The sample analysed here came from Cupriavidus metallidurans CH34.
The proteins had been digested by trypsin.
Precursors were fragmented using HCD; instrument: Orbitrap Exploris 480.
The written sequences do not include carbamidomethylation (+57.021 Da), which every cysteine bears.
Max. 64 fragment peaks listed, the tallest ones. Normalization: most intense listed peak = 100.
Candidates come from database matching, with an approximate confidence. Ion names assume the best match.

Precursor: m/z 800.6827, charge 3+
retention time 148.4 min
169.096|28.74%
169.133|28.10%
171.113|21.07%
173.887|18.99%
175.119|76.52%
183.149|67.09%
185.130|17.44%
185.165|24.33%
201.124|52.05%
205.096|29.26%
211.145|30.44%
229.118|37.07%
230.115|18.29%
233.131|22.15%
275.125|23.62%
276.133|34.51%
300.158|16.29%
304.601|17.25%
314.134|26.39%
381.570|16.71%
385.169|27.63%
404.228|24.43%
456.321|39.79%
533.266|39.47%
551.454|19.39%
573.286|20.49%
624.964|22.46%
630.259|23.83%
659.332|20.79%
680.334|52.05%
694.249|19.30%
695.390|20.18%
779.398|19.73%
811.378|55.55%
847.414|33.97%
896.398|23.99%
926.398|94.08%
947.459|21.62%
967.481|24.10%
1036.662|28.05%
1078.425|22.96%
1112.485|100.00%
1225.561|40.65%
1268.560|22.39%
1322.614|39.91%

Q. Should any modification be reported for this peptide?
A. Yes, the peptide has oxidation on M2 and oxidation on M5.

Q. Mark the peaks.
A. 175.119 = y1, 230.115 = internal-SAA, 314.134 = internal-PTD, 385.169 = internal-PTDA, 404.228 = y4, 533.266 = y5, 680.334 = y6, 694.249 = b6, 811.378 = y7, 926.398 = y8, 1078.425 = b10, 1112.485 = y9, 1225.561 = y10, 1322.614 = y11

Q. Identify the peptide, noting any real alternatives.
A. GM(ox)NDM(ox)LPTDAPLWDMFESAAR
Est. probability: 99%